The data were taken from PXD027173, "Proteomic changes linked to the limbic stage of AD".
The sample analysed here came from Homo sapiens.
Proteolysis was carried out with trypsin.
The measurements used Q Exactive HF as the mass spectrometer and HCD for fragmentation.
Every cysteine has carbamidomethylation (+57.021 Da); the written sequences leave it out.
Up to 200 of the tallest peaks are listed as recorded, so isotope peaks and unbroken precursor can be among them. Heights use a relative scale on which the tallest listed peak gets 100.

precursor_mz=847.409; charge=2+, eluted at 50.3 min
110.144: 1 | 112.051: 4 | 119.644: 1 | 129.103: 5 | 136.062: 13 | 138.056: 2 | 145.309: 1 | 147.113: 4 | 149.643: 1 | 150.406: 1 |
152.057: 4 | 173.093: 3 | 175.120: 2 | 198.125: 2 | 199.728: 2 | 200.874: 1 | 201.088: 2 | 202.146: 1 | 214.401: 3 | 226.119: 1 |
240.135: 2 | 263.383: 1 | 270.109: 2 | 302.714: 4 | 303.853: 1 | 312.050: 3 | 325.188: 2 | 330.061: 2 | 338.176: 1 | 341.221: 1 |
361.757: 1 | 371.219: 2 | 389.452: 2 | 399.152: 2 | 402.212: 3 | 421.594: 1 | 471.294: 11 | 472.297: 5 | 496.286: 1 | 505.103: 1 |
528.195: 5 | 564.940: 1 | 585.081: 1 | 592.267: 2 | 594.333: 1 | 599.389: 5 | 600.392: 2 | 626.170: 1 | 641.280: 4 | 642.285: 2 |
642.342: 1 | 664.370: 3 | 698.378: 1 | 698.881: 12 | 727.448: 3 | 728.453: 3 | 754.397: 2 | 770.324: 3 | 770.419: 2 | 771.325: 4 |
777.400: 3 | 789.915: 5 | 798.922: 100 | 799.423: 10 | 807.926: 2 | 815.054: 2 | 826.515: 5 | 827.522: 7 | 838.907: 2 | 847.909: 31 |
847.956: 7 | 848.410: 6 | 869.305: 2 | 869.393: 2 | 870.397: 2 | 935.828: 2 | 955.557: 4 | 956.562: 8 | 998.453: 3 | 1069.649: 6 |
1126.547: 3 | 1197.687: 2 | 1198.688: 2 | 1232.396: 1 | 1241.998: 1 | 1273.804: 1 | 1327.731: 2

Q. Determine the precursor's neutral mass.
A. The neutral mass is 1692.803 Da, from (m/z − 1.00728) × 2.

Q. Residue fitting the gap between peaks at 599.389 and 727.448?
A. Spacing 128.059 -> glutamine (Q), residue mass 128.059.

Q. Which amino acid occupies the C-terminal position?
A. Lysine, K.

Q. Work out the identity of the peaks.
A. 129.10: y1-18, 147.11: y1, 173.09: a2, 201.09: b2, 270.11: b3-98, 399.15: b4-98, 471.29: y4, 472.30: y4 isotope, 528.20: b5-98, 599.39: y5, 600.39: y5 isotope, 626.17: b5, 641.28: b6-98, 642.29: b6-98 isotope, 698.38: y12-98^2+, 727.45: y6, 728.45: y6 isotope, 770.32: b7-98, 826.52: y7, 869.39: b8-98, 955.56: y8, 1197.69: y10, 1198.69: y10 isotope

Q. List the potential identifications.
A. AES(ph)EELEVQKPQVK, probability 0.99

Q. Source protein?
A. SRC kinase signaling inhibitor 1 (SRCIN1, Q9C0H9), residues 1041 to 1054.

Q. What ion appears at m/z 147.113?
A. m/z 147.113 is assigned as y1, that is, the last residue (K), charge 1+.

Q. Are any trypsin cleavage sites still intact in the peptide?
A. There are none.